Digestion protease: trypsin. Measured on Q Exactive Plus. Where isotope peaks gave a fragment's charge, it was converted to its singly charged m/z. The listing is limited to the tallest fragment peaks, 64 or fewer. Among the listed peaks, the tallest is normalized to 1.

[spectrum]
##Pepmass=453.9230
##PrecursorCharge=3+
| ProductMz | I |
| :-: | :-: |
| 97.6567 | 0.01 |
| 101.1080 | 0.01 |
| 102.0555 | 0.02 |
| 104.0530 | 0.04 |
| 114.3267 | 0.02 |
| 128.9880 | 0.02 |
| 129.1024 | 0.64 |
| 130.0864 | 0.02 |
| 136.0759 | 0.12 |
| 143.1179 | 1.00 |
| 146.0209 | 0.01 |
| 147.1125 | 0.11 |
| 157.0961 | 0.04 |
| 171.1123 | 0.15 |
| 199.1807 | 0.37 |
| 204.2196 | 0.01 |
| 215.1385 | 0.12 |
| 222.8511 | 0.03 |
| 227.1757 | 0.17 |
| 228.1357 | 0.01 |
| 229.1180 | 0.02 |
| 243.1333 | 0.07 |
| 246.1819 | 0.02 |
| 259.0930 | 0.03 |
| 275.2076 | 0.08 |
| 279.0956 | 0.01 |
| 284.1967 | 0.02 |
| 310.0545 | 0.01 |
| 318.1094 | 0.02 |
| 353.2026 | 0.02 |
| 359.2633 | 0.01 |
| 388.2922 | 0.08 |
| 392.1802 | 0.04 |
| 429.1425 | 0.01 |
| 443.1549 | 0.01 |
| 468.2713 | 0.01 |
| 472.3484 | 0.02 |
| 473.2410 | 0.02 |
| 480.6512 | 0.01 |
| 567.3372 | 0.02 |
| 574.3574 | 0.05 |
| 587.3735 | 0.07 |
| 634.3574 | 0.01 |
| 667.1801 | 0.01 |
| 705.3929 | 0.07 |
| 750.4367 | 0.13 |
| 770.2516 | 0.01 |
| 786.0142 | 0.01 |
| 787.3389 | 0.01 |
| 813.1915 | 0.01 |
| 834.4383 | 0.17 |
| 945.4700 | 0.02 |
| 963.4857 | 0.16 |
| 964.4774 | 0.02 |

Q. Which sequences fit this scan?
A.
- GILLEEMADIKK 99%

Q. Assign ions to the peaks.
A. {"y1": 147.1125, "y2": 275.2076, "y3": 388.2922, "y5": 574.3574, "y6": 705.3929, "y6(2+)": 353.2026, "y7": 834.4383, "y8": 963.4857, "b2": 171.1123, "b3": 284.1967, "y1-18": 129.1024, "y1-17": 130.0864, "y8-18": 945.4700, "y8-18(2+)": 473.2410, "a2": 143.1179, "internal IL-28": 199.1807, "internal LE-28": 215.1385, "internal IL": 227.1757, "internal DI": 229.1180, "internal LE": 243.1333, "internal EE": 259.0930, "internal MAD": 318.1094, "imm(K)": 101.1080, "imm(E)": 102.0555, "imm(M)": 104.0530}

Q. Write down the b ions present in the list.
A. b2 and b3.

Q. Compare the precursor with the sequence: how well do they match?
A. The calculated value is m/z 453.9233, and the resulting error is -0.6 ppm.

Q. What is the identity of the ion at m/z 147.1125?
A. Assignment for m/z 147.1125: y1, i.e. the last residue (K), charge 1+.

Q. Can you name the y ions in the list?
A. y1, y2, y3, y5, y6, y7 and y8.